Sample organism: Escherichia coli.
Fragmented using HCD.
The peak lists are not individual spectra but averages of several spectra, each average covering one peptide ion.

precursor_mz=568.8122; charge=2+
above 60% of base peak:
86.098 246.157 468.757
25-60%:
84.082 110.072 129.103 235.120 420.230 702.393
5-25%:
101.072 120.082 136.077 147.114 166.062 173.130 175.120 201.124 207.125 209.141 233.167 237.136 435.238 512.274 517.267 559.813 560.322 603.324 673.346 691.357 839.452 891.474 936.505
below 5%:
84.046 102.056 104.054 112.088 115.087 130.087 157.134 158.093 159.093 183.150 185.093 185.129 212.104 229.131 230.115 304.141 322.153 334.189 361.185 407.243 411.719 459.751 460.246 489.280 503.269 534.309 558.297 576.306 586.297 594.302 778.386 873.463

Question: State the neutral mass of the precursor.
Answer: 1135.610 Da, obtained as 2 × (m/z − 1.00728).

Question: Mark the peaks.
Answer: 175.120 y1 +R, 246.157 y2 +A, 361.185 y3 +D, 489.280 y4 +K, 603.324 y5 +N, 702.393 y6 +V, 839.452 y7 +H, 420.230 y7^2+, 936.505 y8 +P, 468.757 y8^2+, 512.274 y9^2+ +S, 201.124 b2 +IS, 435.238 b4 +PH, 534.309 b5 +V, 891.474 b8 +NKD, 158.093 y1-17, 229.131 y2-17, 586.297 y5-17, 411.719 y7-17^2+, 459.751 y8-18^2+, 460.246 y8-17^2+, 503.269 y9-18^2+, 873.463 b8-18, 173.130 a2, 407.243 a4, 559.813 p-18^2+, 185.093 int SP, 207.125 int PH-28, 209.141 int HV-28, 235.120 int PH, 237.136 int HV, 304.141 int SPH-18, 322.153 int SPH, 334.189 int PHV, 691.357 int PHVNKD, 84.082 immonium K-17, 86.098 immonium L/I, 110.072 immonium H, 112.088 immonium R-17, 560.322 p-18^2+ isotope

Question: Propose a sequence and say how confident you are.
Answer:
1. ISPHVNKDAR (prob. 99%)

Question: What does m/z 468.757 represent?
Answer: The peak at m/z 468.757 belongs to y8^2+, i.e. the last 8 residues (PHVNKDAR), charge 2+.

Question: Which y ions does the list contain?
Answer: y1, y2, y3, y4, y5, y6, y7, y8 and y9.